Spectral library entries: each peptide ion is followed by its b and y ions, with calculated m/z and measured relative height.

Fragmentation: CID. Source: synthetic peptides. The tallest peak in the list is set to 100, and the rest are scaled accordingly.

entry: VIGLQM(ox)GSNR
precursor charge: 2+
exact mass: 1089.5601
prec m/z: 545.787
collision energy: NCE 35
      m/z      相対強度        帰属
  175.119         4       y1+
  213.160        20       b2+
  270.181        18       b3+
  289.162        11       y2+
  290.629         2      y5++
  354.658        26      y6++
  376.194         4       y3+
  383.265         9       b4+
  411.200         4      y7++
  433.215        20       y4+
  439.711        42      y8++
  496.253        27      y9++
  511.324         9       b5+
  580.251        27       y5+
  658.359         7       b6+
  708.309        42       y6+
  715.381         1       b7+
  802.413         5       b8+
  821.393         6       y7+
  878.415       100       y8+
  916.456         3       b9+

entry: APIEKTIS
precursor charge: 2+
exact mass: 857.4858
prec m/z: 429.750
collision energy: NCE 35
      m/z      相対強度        帰属
  169.097        12       b2+
  219.134         2       y2+
  282.181         6       b3+
  320.182         2       y3+
  320.687         2      b6++
  345.705        20      y6++
  377.229        20      b7++
  394.232       100      y7++
  411.224        11       b4+
  448.277         8       y4+
  539.319         4       b5+
  577.319        20       y5+
  640.366         5       b6+
  690.403        35       y6+
  753.451        12       b7+
  787.456         2       y7+

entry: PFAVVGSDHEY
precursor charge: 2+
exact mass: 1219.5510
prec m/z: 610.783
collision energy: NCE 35
      m/z      相対強度        帰属
  245.128        33       b2+
  311.124         1       y2+
  316.166        57       b3+
  415.234        60       b4+
  448.183         7       y3+
  455.725         6      b9++
  514.302        43       b5+
  520.246        45     b10++
  562.256         1     y10++
  563.210         6       y4+
  571.324         7       b6+
  650.242        13       y5+
  658.356         2       b7+
  707.263       100       y6+
  773.383         4       b8+
  806.332        92       y7+
  905.400        31       y8+
  910.442         8       b9+
  976.437        54       y9+
 1039.484         2      b10+
 1123.505         7      y10+

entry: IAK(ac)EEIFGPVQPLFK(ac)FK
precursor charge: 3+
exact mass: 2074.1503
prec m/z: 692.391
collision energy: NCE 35
      m/z      相対強度        帰属
  242.642        11      b4++
  294.181         6       y2+
  355.234         4       b3+
  411.250        18      y6++
  437.239         4      b7++
  464.287         8       y3+
  465.750         6      b8++
  475.279         6      y7++
  484.277         6       b4+
  514.277         6      b9++
  524.813         1      y8++
  563.811        35     b10++
  573.340        41      y9++
  601.850        43     y10++
  611.355        13       y4+
  613.319        17       b5+
  627.840         9     b11++
  675.384        28     y11++
  676.366         4     b12++
  724.439         6       y5+
  726.403        36       b6+
  731.926         7     y12++
  732.909         2     b13++
  796.448         4     y13++
  806.443         5     b14++
  821.492       100       y6+
  860.969         3     y14++
  873.472        47       b7+
  891.495        14     b15++
  930.493        36       b8+
  946.022         1     y15++
  949.551        31       y7+
  965.030         9     b16++
  981.540         2     y16++
 1048.619         1       y8+
 1126.614        12      b10+
 1145.672         4       y9+
 1202.693         4      y10+
 1254.673        11      b11+

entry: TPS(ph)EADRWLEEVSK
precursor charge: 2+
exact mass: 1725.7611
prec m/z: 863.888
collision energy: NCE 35
      m/z      相対強度        帰属
  333.213         4       y3+
  462.256        10       y4+
  495.149         1       b4+
  523.785         4      y8++
  581.299         1      y9++
  591.298         6       y5+
  616.817         7     y10++
  681.213        31       b6+
  697.785         4     b11++
  704.383         3       y6+
  747.319         6     b12++
  764.838       100     y12++
  790.835         4     b13++
  813.364         3     y13++
  837.314         8       b7+
  890.462         4       y7+
 1046.563        13       y8+
 1136.477         3       b9+
 1161.590         1       y9+
 1232.627         4      y10+
 1265.520         6      b10+
 1361.670         5      y11+
 1394.562         4      b11+
 1493.631         4      b12+

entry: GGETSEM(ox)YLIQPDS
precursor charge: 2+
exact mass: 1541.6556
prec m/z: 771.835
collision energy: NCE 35
      m/z      相対強度        帰属
  244.093         2       b3+
  318.130        60       y3+
  345.140         5       b4+
  432.173         4       b5+
  446.188        54       y4+
  559.272        11       y5+
  561.215         6       b6+
  672.356        25       y6+
  708.250        15       b7+
  835.420         5       y7+
  871.314        15       b8+
  982.455         6       y8+
  984.398        24       b9+
 1097.482       100      b10+
 1111.498        10       y9+
 1198.530         4      y10+
 1225.541        87      b11+
 1299.577         3      y11+
 1428.620         1      y12+

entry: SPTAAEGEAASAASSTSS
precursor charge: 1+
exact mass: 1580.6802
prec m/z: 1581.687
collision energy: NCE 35
      m/z      相対強度        帰属
  557.257         4       b6+
  697.300         9       y8+
  743.321        22       b8+
  768.337        15       y9+
  814.358        31       b9+
  839.374        22      y10+
  885.395        61      b10+
  968.417         6      y11+
  972.427        40      b11+
 1025.438       100      y12+
 1043.464        45      b12+
 1114.501        89      b13+
 1154.481        16      y13+
 1201.533        42      b14+
 1225.518        20      y14+
 1288.565        34      b15+
 1296.555         4      y15+
 1389.613        19      b16+
 1476.645        56      b17+

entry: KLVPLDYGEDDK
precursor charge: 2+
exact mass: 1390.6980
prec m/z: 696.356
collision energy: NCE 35
      m/z      相対強度        帰属
  242.186         2       b2+
  262.140         6       y2+
  341.255        17       b3+
  377.167         2       y3+
  526.233         4      y9++
  551.392         2       b5+
  563.231         2       y5+
  575.767         7     y10++
  666.419        22       b6+
  726.294        25       y6+
  829.482         2       b7+
  841.321         3       y7+
  954.405         1       y8+
 1015.546         3       b9+
 1051.458       100       y9+
 1130.573        15      b10+
 1150.526        18      y10+
 1245.600         4      b11+
 1263.610        14      y11+

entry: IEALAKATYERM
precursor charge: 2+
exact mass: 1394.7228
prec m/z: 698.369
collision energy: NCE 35
      m/z      相対強度        帰属
  243.134        20       b2+
  306.159        12       y2+
  314.171        28       b3+
  385.679        19      y6++
  399.740        11      b8++
  427.255         9       b4+
  435.202         6       y3+
  449.726         6      y7++
  481.271         3      b9++
  485.245        11      y8++
  498.292        14       b5+
  541.787         7      y9++
  577.305        67     y10++
  598.265        18       y4+
  623.843        44     b11++
  626.387        11       b6+
  641.827        32     y11++
  770.350       100       y6+
  798.472         7       b8+
  898.445        62       y7+
  961.535         4       b9+
  969.482        63       y8+
 1082.566        11       y9+
 1090.578         6      b10+
 1153.603        12      y10+

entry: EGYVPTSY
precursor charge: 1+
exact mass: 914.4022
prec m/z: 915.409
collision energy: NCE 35
      m/z      相対強度        帰属
  269.113         2       y2+
  350.135         1       b3+
  370.161         1       y3+
  449.203         9       b4+
  467.214       100       y4+
  566.282         6       y5+
  647.304         3       b6+
  729.345         3       y6+
  734.336        14       b7+

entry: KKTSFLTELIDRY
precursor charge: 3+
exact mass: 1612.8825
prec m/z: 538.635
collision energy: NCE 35
      m/z      相対強度        帰属
  182.081         6       y1+
  227.108         1      y3++
  257.197         1       b2+
  283.650         4      y4++
  338.182        11       y2+
  340.192         7      y5++
  353.218         7      b6++
  358.245         3       b3+
  403.742        14      b7++
  404.714         6      y6++
  445.277         2       b4+
  453.209        55       y3+
  455.237        13      y7++
  468.263        30      b8++
  511.779         7      y8++
  524.805        54      b9++
  566.293       100       y4+
  581.348        29     b10++
  592.345         4       b5+
  638.861         8     b11++
  679.377        50       y5+
  705.429        20       b6+
  716.912        54     b12++
  743.401         6     y12++
  806.477         9       b7+
  808.420        19       y6+
  909.468         8       y7+
  935.520         8       b8+
 1048.604         2       b9+

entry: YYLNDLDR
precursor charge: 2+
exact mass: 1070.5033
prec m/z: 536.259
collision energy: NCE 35
      m/z      相対強度        帰属
  175.119         2       y1+
  259.632         2      y4++
  290.146         4       y2+
  327.134        43       b2+
  373.196         2      y6++
  403.230         7       y3+
  440.218        10       b3+
  454.727         2      y7++
  518.257        17       y4+
  554.261         2       b4+
  632.300        36       y5+
  669.288         3       b5+
  745.384       100       y6+
  897.399         2       b7+
  908.447         5       y7+